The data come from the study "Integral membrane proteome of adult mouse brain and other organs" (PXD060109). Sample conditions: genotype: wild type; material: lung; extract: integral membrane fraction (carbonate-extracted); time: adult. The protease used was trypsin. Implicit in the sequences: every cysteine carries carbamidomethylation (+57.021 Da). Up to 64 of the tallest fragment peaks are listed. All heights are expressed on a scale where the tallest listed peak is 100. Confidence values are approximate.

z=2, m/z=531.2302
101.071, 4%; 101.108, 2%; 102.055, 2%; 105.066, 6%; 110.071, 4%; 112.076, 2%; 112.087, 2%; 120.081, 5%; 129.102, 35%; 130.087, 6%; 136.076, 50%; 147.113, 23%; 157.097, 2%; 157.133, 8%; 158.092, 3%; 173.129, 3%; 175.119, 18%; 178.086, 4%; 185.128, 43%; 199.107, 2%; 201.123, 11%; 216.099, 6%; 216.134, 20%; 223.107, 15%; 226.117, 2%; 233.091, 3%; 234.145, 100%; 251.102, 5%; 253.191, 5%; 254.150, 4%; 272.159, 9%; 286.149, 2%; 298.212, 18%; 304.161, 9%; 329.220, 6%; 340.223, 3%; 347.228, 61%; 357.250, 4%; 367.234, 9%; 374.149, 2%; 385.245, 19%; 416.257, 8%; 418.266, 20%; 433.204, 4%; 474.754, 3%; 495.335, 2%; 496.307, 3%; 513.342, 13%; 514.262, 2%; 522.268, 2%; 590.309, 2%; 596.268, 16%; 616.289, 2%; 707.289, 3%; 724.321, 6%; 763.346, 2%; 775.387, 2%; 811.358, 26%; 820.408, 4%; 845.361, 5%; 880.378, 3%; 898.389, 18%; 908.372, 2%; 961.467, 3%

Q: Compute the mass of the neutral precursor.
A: Multiplying (m/z − 1.00728) by 2 gives a neutral mass of 1060.446 Da.

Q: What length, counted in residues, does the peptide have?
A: It has 8 residues.

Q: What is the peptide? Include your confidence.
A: YSSQYEER
Match confidence: 99%

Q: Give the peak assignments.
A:
  175.12 y1
  304.16 y2
  433.20 y3
  596.27 y4
  724.32 y5
  811.36 y6
  898.39 y7
  251.10 b2
  158.09 y1-NH3
  286.15 y2-H2O
  880.38 y7-H2O
  233.09 b2-H2O
  223.11 a2
  101.07 immonium Q
  102.06 immonium E
  112.09 immonium R-NH3
  136.08 immonium Y

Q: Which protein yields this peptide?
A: Protein CASP (Cux1, P70403), residues 571 to 578.

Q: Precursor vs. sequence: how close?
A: That is an error of -0.3 ppm, since the calculated m/z is 531.2304.

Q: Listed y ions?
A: y1, y2, y3, y4, y5, y6 and y7.